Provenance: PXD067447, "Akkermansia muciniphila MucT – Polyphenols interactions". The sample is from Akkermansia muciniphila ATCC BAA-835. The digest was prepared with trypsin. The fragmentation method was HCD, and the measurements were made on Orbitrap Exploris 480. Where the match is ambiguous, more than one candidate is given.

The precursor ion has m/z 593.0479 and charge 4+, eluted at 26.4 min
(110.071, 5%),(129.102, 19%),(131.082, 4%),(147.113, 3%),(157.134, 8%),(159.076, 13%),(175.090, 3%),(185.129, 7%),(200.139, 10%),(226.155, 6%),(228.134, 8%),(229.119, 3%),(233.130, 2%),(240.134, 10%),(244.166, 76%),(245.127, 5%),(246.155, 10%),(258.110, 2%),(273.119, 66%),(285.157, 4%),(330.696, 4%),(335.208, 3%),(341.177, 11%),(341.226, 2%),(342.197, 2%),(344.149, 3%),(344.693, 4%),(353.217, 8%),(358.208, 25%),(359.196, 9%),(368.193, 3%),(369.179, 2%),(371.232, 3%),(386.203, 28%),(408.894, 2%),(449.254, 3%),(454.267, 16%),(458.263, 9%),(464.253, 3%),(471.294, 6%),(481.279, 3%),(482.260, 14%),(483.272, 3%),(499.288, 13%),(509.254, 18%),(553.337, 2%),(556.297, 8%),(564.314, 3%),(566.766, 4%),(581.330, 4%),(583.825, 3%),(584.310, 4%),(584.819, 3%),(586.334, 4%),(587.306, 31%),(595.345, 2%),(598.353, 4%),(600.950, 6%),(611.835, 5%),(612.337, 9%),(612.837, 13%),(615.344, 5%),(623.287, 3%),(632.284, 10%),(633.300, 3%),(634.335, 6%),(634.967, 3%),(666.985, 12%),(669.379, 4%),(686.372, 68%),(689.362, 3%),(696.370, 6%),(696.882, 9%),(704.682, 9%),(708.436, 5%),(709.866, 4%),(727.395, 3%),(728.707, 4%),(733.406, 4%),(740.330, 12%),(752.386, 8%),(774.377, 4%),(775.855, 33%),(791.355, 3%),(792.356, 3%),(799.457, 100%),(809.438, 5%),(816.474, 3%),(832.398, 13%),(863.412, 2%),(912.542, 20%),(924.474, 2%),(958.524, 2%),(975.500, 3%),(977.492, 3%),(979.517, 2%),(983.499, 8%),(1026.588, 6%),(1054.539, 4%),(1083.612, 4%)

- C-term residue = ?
  R = arginine.

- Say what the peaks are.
    633.30 y5
  509.25 y9++
  566.77 y10++ +D
  632.28 y11++ +M
  740.33 y13++ +CI
  775.86 y14++ +A
  832.40 y15++ +I
  600.95 y16+++ +H
  666.99 y18+++ +PT
  704.68 y19+++ +L
  371.23 b3 +EKL
  245.13 y2-NH3
  386.20 y6-H2O++
  623.29 y11-H2O++
  240.13 b2-H2O
  353.22 b3-H2O
  689.36 b6-NH3
  344.69 b6-H2O++
  975.50 b9-H2O
  110.07 immonium H

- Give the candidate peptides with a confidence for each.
  EKLPTHIACIMDGNGRWANSR - 0.99
Probably co-isolated: TGNILVEVDPK (2+, m/z 592.83): y1 147.11, b2 159.08, y2 244.17, b3 273.12, y3 359.20, y4 458.26, b5 499.29, y5 587.31, b6 598.35, y6 686.37, b7 727.40, y7 799.46, y8 912.54, y9 1026.59, y10 1083.61